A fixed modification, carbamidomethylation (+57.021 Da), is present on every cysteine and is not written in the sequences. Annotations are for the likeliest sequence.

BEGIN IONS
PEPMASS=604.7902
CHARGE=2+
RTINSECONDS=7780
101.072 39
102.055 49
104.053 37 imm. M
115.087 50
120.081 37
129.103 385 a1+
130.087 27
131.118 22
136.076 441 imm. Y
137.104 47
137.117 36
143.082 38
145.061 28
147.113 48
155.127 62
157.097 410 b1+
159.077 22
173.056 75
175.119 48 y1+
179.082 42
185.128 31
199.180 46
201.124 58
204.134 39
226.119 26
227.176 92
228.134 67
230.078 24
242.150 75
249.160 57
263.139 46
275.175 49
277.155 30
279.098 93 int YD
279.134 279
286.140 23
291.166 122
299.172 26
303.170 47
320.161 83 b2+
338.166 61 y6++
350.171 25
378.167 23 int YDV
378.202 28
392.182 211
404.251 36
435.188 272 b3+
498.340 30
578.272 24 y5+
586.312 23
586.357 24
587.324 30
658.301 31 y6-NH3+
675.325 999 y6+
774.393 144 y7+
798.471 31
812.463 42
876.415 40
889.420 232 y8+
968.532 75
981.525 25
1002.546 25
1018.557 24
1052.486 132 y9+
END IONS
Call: (carb)-LYDVPANSMR (0.99)
Modifications: carbamylation on the N-terminus
Explained intensity: 58%
Source protein: Mitotic checkpoint protein BUB3 (BUB3, O43684)
Location: 41-50
Protein's organism: Homo sapiens
Observed mass: 1207.566 Da
Stretches of unproven order: A6-M9

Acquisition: The sample material stems from Homo sapiens. The proteins had been digested by trypsin. Fragmented by HCD.